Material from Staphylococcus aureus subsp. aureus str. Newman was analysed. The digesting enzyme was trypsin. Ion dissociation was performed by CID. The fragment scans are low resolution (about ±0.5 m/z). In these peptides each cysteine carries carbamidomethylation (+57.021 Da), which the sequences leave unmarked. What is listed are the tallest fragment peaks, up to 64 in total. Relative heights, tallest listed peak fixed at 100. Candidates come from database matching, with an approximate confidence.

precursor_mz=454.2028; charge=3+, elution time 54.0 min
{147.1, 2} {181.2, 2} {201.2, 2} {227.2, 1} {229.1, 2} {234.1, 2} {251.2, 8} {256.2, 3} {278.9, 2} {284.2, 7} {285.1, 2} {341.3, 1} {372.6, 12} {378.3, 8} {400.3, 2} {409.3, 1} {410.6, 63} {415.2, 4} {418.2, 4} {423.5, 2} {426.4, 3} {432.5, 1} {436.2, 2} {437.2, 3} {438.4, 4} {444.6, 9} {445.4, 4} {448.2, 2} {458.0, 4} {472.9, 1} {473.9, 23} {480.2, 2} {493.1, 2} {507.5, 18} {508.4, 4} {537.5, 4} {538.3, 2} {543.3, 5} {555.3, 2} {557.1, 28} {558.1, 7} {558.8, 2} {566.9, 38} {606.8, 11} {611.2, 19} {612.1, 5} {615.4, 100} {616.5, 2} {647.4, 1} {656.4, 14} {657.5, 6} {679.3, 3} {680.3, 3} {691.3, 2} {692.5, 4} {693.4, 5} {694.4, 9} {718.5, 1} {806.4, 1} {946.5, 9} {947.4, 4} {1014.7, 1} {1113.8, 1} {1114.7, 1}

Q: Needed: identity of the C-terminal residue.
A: Arginine [R].

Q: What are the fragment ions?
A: y3 +NER 418.2; y7 946.5; y7^2 473.9; y8^2 +W 566.9; y8^3 378.3; y9^2 +P 615.4; y9^3 410.6; b3 +MPW 415.2; b6 +PMY 806.4; a2 201.2; y7 13C 947.4

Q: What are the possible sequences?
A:
  MPWPMYHNER | 99%

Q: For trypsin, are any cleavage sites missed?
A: Count: 0.